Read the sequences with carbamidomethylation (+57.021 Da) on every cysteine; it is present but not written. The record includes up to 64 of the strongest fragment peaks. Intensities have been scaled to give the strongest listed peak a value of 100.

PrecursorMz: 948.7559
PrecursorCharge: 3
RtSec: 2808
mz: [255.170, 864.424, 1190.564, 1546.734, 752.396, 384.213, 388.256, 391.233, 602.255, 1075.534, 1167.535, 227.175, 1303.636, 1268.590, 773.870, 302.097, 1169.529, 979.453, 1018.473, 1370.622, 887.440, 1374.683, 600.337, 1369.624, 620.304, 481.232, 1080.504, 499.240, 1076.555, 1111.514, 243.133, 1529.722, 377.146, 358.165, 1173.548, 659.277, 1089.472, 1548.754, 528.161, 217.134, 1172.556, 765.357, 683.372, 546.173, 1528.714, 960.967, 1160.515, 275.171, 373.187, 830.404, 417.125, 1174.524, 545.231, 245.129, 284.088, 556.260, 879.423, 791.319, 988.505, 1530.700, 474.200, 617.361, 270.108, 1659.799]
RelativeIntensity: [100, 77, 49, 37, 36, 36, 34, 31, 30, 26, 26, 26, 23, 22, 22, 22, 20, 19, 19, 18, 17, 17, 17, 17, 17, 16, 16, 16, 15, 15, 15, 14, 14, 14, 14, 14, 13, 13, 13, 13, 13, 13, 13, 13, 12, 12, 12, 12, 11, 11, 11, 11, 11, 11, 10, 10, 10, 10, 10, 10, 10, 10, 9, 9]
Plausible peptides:
1) GDPFQNDPFAEQQTTSTDPFGGDPFK at M+1: high, 90%
Modified residues: none
Monoisotopic mass: 2842.2358 Da
Bond coverage: 12 of 25
Protein's organism: Homo sapiens
Peak assignments:
b(3): 270.108
int PFQ: 373.187
int FGGD: 377.146
y(3): 391.233
int NDPF: 474.200
b(5): 545.231
int PFQND: 602.255
y(6): 620.304
b(6): 659.277
y(8): 864.424
y(9): 979.453
y(10): 1080.504
b(10): 1089.472
y(11): 1167.535
y(12): 1268.590
y(13): 1369.624
y(13) M+1: 1370.622

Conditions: The biological material was derived from Homo sapiens. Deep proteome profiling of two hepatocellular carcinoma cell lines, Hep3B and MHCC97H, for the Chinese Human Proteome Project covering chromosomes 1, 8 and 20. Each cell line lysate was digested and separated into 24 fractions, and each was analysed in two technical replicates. Sample conditions: run type: fraction series; strain: MHCC97H; material: cells; health: hepatocellular carcinoma; method: Q Exactive, data-dependent LC-MS/MS; fraction: fraction 2. Fragmentation technique: HCD.